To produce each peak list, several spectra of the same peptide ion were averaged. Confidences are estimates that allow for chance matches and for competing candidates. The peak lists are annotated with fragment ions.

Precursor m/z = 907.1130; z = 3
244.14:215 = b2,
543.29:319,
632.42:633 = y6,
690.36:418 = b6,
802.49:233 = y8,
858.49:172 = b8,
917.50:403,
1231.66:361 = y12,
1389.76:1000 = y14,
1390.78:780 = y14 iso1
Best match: ENN[+0.9840]FALPAVNC[+57.0215]VGTDSINAVLETAAK
ID confidence: likely
Also possible: EN[+0.9840]NFALPAVNC[+57.0215]VGTDSINAVLETAAK (unlikely); ENNFALPAVNC[+57.0215]VGTDSIN[+0.9840]AVLETAAK (unlikely)
Localization is not certain.

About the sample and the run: Sample: Escherichia coli. How were the ions fragmented? By HCD. Expect fragment mass errors of up to 0.5 m/z.